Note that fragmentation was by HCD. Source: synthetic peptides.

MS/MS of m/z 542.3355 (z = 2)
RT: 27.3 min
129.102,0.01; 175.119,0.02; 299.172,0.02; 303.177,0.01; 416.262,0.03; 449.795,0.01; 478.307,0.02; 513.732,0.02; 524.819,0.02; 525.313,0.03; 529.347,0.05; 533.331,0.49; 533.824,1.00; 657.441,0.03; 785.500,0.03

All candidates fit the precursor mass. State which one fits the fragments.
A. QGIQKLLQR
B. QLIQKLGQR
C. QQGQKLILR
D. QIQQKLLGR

Final answer: A, QGIQKLLQR.

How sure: 0.99
Explained peaks:
y1: 175.119
b3: 299.172
y2: 303.177
y3: 416.262
y7++: 449.795
y8++: 478.307
y4: 529.347
prec-H2O++: 533.331
prec-NH3++: 533.824
y5: 657.441
y6: 785.500